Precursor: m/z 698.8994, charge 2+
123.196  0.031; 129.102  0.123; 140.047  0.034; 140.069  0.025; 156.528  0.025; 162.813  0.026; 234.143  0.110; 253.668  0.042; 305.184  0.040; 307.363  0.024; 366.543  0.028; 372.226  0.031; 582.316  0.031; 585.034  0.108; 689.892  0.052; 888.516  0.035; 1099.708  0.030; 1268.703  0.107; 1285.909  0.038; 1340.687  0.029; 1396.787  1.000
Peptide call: KKDHGAITIQASK, probability 90%
Modified residues: none
Elemental formula: C60H105N19O19
Calculated mass: 1395.7834 Da
Error: +0.6 ppm
Intensity explained: 25%
Bond coverage: 5 of 12
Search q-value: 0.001
Precursor neutral mass: 1395.784 Da
Fragment ions:
  129.10 y1-H2O
  234.14 y2
  305.18 y3
  372.23 b3
  689.89 p-H2O 2+
  888.52 y9
  1268.70 y12

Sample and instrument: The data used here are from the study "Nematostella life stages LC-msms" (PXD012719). Organism(s): Nematostella vectensis. Enzyme: trypsin. The mass spectrometer was Q Exactive. Processing: isotope clusters collapsed and converted to charge 1; other peaks left as measured.